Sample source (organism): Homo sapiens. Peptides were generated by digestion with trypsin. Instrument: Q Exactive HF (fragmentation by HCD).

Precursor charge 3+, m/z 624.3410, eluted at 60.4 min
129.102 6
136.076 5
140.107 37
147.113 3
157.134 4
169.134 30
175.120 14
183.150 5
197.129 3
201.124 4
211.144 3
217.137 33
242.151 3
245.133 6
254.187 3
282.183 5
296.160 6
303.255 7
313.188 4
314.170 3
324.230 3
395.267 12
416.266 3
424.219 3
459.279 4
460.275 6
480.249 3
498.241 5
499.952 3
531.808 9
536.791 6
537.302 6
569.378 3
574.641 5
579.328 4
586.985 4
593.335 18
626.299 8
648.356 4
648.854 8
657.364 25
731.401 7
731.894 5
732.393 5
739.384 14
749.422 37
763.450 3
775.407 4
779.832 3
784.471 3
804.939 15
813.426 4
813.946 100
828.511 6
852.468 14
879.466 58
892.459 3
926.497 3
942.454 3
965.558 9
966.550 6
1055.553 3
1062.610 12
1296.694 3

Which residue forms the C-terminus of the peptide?
Arginine, i.e. R.

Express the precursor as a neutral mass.
The neutral mass is 1870.001 Da, from (m/z − 1.00728) × 3.

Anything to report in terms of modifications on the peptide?
Yes. Modification(s): propionylation on K4.

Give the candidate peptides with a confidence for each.
IMEK[Propionyl]QLLEELERQR
Certainty: fairly high
Also possible: none in contention

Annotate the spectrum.
175.12  y1
217.14  a2
242.15  internal QL
245.13  b2
296.16  internal EK[Propionyl]-H2O
313.19  internal K[Propionyl]Q
314.17  internal EK[Propionyl]
459.28  y3
480.25  y7²⁺
499.95  y11³⁺
536.79  y8²⁺
593.34  y9²⁺
648.36  y10-H2O²⁺
648.85  y10-NH3²⁺
657.36  y10²⁺
749.42  y11²⁺
804.94  y12-H2O²⁺
813.43  y6-NH3
813.95  y12²⁺
879.47  y13²⁺
1055.55  y8-NH3
1296.69  y10-NH3